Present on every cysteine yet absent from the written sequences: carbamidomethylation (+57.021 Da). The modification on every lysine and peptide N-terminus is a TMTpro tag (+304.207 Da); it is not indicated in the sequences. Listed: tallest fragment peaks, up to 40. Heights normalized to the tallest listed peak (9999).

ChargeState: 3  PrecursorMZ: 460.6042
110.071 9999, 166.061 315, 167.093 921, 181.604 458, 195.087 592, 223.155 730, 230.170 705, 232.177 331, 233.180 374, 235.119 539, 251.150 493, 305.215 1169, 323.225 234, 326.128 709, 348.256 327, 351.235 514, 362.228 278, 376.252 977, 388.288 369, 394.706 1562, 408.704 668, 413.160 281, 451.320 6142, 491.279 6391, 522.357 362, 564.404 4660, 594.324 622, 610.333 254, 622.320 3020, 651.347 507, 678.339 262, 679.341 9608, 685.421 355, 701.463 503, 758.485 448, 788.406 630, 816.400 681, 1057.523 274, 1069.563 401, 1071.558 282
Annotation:
mz,ion
451.320,y1 +K
564.404,y2 +L
701.463,y3 +H
351.235,y3++
758.485,y4 +G
376.252,b1 +A
491.279,b2 +D
622.320,b3 +M
679.341,b4 +G
816.400,b5 +H
408.704,b5++
348.256,a1
594.324,a3
651.347,a4
788.406,a5
167.093,GH-CO internal
195.087,GH internal
223.155,HL-CO internal
251.150,HL internal
326.128,MGH internal
110.071,immonium H
305.215,intact tag
Possible identities:
#1 ADMGHLK 0.99
Share of listed intensity explained: 87%
Bond coverage: 6 of 6
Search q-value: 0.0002
Observed mass: 1378.791 Da
Termini: one end was not made by the enzyme
Order taken from the database: none

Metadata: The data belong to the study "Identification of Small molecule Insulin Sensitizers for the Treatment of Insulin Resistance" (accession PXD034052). The sample was prepared from Mus musculus. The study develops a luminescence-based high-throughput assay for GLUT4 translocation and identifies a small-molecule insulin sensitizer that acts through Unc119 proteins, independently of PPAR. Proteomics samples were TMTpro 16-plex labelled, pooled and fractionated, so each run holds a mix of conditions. Recorded for this sample: multiplex: pooled TMTpro-16plex channels of mixed experimental conditions. Enzymatic digestion was performed using trypsin. Instrument = Orbitrap Eclipse; fragmentation = HCD.